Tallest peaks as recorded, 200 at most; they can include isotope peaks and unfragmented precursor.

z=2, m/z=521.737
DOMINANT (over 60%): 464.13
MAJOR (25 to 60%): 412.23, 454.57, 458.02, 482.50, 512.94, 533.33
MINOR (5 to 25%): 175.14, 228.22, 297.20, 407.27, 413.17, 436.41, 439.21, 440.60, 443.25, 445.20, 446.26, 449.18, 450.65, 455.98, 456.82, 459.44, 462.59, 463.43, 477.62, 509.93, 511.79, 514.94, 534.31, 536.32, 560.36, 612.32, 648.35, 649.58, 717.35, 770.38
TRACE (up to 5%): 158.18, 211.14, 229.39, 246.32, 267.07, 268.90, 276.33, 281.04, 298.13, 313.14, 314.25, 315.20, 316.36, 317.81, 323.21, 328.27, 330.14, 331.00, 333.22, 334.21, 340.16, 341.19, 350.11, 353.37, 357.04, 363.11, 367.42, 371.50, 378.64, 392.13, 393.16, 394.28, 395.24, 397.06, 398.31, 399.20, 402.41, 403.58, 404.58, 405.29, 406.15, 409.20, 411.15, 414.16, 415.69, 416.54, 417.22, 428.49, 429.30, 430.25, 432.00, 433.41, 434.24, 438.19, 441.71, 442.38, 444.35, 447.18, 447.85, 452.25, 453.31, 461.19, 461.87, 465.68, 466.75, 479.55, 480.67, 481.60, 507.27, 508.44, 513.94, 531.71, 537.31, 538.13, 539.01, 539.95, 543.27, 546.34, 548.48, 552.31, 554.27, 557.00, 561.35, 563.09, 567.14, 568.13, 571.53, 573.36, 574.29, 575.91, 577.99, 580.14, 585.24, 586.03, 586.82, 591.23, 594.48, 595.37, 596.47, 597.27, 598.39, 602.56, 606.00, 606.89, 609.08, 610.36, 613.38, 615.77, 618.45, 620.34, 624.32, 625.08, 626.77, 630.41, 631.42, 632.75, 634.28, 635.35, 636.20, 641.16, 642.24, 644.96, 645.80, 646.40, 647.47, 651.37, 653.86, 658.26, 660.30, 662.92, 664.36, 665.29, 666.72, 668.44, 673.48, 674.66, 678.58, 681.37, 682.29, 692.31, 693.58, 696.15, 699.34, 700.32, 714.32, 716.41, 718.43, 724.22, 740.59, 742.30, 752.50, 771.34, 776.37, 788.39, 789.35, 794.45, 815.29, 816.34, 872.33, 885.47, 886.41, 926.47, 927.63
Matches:
  RAS(+79.97)DSLSAR, 95%
Share of listed intensity explained: 21%
Measured neutral mass: 1041.459 Da
Peaks accounted for:
533.33	y5
512.94	precursor-H2O^2
412.23	b4-H3PO4
648.35	y6
534.31	y5 iso1
413.17	b4-H3PO4 iso1
770.38	b8-H3PO4
297.20	b3-H3PO4
717.35	y7-H3PO4
175.14	y1
612.32	b6-H3PO4
788.39	y8-H3PO4
333.22	y3
699.34	b7-H3PO4
718.43	y7-H3PO4 iso1
815.29	y7
771.34	b8-H3PO4 iso1
692.31	b6-H2O
597.27	b5
700.32	b7-H3PO4 iso1
613.38	b6-H3PO4 iso1
789.35	y8-H3PO4 iso1
816.34	y7 iso1

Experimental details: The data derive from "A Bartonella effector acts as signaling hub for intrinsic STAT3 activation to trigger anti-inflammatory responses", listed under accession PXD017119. The specimen is from Mus musculus. Reduction/alkylation, Lys-C and trypsin digestion, C18 desalting, TiO2 phosphopeptide enrichment, LC-MS/MS on LTQ Orbitrap Elite. Sample details: strain: JAWS II; extract: TiO2 phosphopeptide enrichment. The experiment used LTQ Orbitrap Elite as its mass spectrometer. Fragment tolerance: 0.5 m/z.